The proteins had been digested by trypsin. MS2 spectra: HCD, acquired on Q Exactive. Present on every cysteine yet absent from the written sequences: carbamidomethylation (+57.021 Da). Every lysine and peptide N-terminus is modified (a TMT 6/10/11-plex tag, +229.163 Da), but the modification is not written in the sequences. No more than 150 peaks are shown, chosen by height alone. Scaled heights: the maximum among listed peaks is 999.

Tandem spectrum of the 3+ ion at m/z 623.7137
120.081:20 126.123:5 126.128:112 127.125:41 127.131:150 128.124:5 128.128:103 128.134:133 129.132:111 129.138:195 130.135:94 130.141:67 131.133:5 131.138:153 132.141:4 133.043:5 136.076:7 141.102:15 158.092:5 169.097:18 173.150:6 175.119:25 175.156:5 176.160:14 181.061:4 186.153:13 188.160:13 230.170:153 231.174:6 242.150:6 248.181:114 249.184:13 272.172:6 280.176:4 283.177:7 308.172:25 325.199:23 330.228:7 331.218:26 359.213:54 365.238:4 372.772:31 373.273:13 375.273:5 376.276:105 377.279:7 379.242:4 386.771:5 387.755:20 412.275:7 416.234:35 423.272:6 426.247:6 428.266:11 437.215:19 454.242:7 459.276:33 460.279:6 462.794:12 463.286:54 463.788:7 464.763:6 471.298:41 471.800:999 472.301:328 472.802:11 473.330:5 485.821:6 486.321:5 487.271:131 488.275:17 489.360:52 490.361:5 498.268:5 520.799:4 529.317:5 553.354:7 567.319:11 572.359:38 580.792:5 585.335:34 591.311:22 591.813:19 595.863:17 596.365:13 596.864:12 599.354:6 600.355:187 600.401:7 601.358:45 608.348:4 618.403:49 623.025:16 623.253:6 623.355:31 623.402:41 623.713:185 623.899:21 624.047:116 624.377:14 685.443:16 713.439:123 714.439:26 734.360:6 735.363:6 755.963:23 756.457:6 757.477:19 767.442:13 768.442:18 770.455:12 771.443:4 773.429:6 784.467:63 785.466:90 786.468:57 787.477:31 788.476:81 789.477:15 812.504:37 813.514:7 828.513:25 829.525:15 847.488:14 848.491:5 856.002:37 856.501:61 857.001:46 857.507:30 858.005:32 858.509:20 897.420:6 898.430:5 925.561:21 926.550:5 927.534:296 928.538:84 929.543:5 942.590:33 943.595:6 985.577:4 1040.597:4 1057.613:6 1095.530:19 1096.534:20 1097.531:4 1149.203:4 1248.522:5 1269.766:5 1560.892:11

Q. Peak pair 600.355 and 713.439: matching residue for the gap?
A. The peaks are 113.084 apart, matching leucine or isoleucine (L/I) with residue mass 113.084.

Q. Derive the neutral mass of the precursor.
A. A neutral mass of 1868.119 Da follows from (m/z − 1.00728) × 3.

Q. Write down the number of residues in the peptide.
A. 13 residues.

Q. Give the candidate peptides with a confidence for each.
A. EGAIIVDPARELK
Certainty: confident
Alternative assignments: none

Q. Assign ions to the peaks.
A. 126.123 is reporter, 126.128 is reporter, 127.125 is reporter, 127.131 is reporter, 128.124 is reporter, 128.128 is reporter, 128.134 is reporter, 129.132 is reporter, 129.138 is reporter, 130.135 is reporter, 130.141 is reporter, 131.133 is reporter, 131.138 is reporter, 132.141 is reporter 13C, 141.102 is internal-PA-CO, 169.097 is internal-PA, 230.170 is cleaved tag, 231.174 is cleaved tag 13C, 242.150 is internal-GAI, 325.199 is internal-PAR, 331.218 is a1, 359.213 is b1, 376.276 is y1, 377.279 is y1 13C, 379.242 is y4-NH3++, 387.755 is y4++, 416.234 is b2, 423.272 is y5++, 454.242 is internal-PARE, 459.276 is a3, 460.279 is a3 13C, 462.794 is y6-H2O++, 463.286 is y6-NH3++, 463.788 is y6-NH3++ 13C, 471.800 is y6++, 472.301 is y6++ 13C, 472.802 is y6++ 13C2, 487.271 is b3, 488.275 is b3 13C, 489.360 is y2, 490.361 is y2 13C, 520.799 is y7-NH3++, 529.317 is y7++, 572.359 is a4, 600.355 is b4, 601.358 is b4 13C, 618.403 is y3, 623.713 is parent+++, 624.047 is parent+++ 13C, 624.377 is parent+++ 13C2, 685.443 is a5, 713.439 is b5, 714.439 is b5 13C, 755.963 is y12++, 756.457 is y12++ 13C, 757.477 is y4-NH3, 812.504 is b6, 813.514 is b6 13C, 828.513 is y5-NH3, 925.561 is y6-NH3, 927.534 is b7, 928.538 is b7 13C, 929.543 is b7 13C2, 942.590 is y6, 943.595 is y6 13C, 1040.597 is y7-NH3, 1057.613 is y7, 1269.766 is y9